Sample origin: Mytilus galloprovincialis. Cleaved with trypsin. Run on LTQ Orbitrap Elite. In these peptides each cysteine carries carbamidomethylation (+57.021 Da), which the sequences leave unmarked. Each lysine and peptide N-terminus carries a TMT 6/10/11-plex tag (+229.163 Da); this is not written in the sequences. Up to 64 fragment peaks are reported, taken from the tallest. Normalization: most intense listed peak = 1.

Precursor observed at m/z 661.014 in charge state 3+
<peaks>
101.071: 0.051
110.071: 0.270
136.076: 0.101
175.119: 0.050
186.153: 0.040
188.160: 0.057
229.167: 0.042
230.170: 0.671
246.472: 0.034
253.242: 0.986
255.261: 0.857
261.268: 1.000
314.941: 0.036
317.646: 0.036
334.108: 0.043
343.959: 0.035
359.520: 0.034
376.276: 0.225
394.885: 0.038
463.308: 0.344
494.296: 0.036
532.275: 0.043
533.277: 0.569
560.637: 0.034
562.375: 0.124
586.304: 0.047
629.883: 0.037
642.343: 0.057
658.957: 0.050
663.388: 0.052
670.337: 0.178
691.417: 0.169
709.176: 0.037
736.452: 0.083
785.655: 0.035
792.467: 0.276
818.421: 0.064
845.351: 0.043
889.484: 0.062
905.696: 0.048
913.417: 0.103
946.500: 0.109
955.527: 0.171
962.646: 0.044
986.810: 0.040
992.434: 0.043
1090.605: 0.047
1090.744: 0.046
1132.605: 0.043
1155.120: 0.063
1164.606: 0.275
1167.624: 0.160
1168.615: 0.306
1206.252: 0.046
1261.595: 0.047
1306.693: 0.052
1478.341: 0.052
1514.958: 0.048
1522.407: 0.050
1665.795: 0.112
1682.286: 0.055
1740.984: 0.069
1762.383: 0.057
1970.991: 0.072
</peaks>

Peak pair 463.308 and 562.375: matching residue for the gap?
Peak-to-peak difference 99.067; matches valine (V), residue mass 99.068.

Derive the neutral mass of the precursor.
The m/z less the proton mass (1.00728), all multiplied by 3, is 1980.020 Da.

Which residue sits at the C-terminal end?
Lysine [K].

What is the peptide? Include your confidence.
TSDHQDLYTEVSK
Estimated confidence: very strong
Next best: none

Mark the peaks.
101.071 -> immonium Q, 110.071 -> immonium H, 136.076 -> immonium Y, 230.170 -> whole tag, 376.276 -> y1, 463.308 -> y2, 533.277 -> b3, 562.375 -> y3, 642.343 -> a4, 670.337 -> b4, 691.417 -> y4, 792.467 -> y5, 913.417 -> b6, 955.527 -> y6